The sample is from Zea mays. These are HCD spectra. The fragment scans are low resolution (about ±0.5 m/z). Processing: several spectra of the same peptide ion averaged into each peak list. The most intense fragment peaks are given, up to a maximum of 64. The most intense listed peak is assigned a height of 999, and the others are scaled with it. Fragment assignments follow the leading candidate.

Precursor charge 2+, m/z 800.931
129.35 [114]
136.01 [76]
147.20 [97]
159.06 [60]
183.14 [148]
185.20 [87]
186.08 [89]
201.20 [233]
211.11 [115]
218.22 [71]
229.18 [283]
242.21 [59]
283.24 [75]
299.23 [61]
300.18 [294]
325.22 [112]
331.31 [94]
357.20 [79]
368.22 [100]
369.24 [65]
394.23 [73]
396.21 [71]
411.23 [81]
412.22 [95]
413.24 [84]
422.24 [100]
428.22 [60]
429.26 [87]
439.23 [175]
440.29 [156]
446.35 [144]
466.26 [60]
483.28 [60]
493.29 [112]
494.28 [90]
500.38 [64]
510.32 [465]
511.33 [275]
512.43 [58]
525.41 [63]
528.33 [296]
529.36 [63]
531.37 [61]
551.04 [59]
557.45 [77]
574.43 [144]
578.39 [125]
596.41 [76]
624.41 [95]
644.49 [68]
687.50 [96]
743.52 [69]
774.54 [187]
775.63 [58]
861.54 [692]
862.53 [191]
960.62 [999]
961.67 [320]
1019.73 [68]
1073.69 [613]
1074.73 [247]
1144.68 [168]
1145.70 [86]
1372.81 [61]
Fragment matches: 147.20 = y1 +K, 218.22 = y2 +A, 331.31 = y3 +L, 446.35 = y4 +D, 574.43 = y5 +Q, 687.50 = y6 +I, 774.54 = y7 +S, 861.54 = y8 +S, 960.62 = y9 +V, 1073.69 = y10 +I, 1144.68 = y11 +A, 1372.81 = y13 +NN, 229.18 = b2 +EV, 528.33 = b5 +NNA, 557.45 = y5-NH3, 211.11 = b2-H2O, 325.22 = b3-H2O, 439.23 = b4-H2O, 510.32 = b5-H2O, 624.41 = b6-NH3, 429.26 = a4, 500.38 = a5, 201.20 = a2 or y2-NH3, 529.36 = b5 M+1, 775.63 = y7 M+1, 862.53 = y8 M+1, 961.67 = y9 M+1, 1074.73 = y10 M+1, 1145.70 = y11 M+1
Possible peptides: {"EVNNAIVSSIQDLAK": "near certain"}
Bonds covered: 12 of 14